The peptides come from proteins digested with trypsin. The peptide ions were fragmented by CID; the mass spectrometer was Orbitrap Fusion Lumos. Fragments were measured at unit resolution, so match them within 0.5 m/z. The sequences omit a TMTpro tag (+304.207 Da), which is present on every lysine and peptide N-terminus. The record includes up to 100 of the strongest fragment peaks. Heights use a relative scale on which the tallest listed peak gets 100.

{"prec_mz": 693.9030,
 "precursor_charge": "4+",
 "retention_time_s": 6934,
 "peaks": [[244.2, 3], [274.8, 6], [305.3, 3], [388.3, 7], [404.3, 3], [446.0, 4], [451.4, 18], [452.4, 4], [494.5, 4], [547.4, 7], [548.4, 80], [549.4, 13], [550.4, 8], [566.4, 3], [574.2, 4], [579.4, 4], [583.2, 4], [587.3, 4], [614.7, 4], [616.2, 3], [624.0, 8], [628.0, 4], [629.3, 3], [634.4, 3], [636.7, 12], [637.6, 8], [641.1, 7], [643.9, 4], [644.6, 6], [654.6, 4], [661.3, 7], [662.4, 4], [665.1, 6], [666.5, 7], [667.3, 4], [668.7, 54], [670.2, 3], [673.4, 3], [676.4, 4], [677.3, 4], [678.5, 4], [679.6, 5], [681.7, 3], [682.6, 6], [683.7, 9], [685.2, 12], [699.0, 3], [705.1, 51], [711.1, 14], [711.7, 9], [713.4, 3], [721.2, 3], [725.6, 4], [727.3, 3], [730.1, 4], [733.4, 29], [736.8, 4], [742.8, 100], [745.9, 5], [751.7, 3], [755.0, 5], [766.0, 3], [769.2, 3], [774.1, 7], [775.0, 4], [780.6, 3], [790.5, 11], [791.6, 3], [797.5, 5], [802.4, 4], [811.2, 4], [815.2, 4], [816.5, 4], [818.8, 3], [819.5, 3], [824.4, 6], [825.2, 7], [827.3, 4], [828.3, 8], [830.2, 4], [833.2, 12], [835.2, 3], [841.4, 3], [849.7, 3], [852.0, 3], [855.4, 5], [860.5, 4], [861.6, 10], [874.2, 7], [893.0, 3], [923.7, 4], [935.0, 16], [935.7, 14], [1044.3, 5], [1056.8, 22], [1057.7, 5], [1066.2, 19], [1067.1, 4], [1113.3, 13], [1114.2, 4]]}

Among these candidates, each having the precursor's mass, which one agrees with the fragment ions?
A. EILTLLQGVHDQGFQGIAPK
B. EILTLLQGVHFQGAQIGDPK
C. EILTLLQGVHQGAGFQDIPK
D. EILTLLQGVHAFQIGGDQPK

Option: C; peptide: EILTLLQGVHQGAGFQDIPK.

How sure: 99%
Identified fragments: 451.4 y1, 452.4 y1 13C, 547.4 b2, 548.4 y2, 549.4 y2 13C, 636.7 b9^2, 705.1 b10^2, 733.4 a4, 742.8 y18^3 or y11-18^2, 833.2 b13^2, 861.6 b14^2, 935.0 b15^2, 1056.8 b17^2, 1113.3 b18^2